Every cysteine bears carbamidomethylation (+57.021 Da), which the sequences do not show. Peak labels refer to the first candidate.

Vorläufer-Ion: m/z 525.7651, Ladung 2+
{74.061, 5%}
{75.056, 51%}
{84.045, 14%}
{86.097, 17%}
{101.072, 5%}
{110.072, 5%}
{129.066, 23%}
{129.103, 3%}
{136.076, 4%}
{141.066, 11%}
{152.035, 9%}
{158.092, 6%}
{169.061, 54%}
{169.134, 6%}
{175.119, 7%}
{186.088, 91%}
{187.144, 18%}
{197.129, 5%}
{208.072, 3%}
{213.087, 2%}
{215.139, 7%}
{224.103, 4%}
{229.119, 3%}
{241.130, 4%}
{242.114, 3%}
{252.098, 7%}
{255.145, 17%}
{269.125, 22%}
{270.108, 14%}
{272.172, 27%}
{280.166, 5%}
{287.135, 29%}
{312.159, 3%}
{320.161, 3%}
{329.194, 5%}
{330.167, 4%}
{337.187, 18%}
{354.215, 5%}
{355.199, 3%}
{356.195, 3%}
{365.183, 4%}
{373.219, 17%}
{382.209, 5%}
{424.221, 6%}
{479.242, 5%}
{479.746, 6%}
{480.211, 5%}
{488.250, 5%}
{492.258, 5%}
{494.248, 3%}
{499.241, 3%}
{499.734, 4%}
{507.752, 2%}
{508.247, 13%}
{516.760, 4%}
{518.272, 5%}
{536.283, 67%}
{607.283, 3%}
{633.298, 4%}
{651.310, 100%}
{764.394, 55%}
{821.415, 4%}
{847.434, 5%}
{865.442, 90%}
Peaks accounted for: y1 +R = 175.119 | y2 +P = 272.172 | y3 +T = 373.219 | y4 +Y = 536.283 | y5 +D = 651.310 | y6 +L = 764.394 | y7 +T = 865.442 | b2 +GQ = 186.088 | b3 +T = 287.135 | y2-NH3 = 255.145 | y3-NH3 = 356.195 | y4-H2O = 518.272 | y5-H2O = 633.298 | y7-H2O = 847.434 | y7-H2O^2+ = 424.221 | y8-H2O^2+ = 488.250 | b2-NH3 = 169.061 | b3-H2O = 269.125 | b3-NH3 = 270.108 | b4-H2O = 382.209 | a2 = 158.092 | prec-H2O^2+ = 516.760 | int(TL-CO) = 187.144 | int(TL-H2O) = 197.129 | int(TL) = 215.139 | int(LD) = 229.119 | int(TLD-H2O) = 312.159 | int(TLD) = 330.167 | imm. T = 74.061 | imm. Q-NH3 = 84.045 | imm. L/I = 86.097 | imm. Q = 101.072 | imm. Y = 136.076
Top candidate: GQTLDYTPR
How sure: very high, 99%
PTMs: none
Explained intensity: 76%
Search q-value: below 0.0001
Organism: Photorhabdus laumondii
Measured neutral mass: 1049.516 Da
Residues the ladder does not order: G1-Q2

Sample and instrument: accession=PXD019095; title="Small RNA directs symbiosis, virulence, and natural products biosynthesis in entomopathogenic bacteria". Biological source: Photorhabdus laumondii. The proteins were cleaved with trypsin. Measurements were performed with Q Exactive as the instrument.